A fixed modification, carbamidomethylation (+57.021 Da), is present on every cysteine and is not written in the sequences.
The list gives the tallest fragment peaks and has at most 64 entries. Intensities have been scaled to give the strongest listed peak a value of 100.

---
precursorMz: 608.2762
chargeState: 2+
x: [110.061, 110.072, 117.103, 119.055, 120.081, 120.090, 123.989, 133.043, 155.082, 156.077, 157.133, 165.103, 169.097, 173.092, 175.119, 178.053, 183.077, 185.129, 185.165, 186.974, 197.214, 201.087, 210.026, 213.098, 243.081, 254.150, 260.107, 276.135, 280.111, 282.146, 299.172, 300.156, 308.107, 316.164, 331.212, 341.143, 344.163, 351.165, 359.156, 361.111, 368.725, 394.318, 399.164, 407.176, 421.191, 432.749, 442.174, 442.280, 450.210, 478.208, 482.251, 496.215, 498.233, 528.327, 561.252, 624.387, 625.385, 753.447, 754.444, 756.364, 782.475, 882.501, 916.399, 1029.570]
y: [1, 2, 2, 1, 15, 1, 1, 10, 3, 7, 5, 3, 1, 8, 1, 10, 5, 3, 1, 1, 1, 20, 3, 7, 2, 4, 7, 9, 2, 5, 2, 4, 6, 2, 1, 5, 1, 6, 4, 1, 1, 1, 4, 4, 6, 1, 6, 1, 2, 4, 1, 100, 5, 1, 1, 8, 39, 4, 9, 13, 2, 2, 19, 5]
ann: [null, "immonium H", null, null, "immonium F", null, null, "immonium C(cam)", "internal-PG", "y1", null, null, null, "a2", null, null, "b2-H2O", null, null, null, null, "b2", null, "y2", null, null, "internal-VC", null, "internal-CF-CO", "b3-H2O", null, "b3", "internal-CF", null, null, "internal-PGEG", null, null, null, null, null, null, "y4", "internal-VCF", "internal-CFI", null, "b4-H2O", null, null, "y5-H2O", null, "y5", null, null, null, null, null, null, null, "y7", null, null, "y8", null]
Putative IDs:
- EAVCFIPGEGH	99%
Mods: only the fixed ones
Calculated monoisotopic mass: 1214.5390 Da
Precursor mass error: -1.0 ppm
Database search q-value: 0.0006
Source protein: Small ribosomal subunit protein uS12m (MRPS12, O15235)
Residues: 90-100
Species: Homo sapiens
Precursor neutral mass: 1214.538 Da
Residues whose order the peaks leave open: E1-A2, F5-I6, G8-E9

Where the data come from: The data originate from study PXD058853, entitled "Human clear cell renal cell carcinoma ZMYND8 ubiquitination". This sample is of Homo sapiens origin. Sample details: strain: HEK293T; material: cell lysate immunoprecipitate; genotype: overexpression of tagged ZMYND8, ubiquitin and SPOP. enzyme=trypsin. Run on LTQ Orbitrap Elite. Charge deconvolution was applied to those fragments whose charge was readable.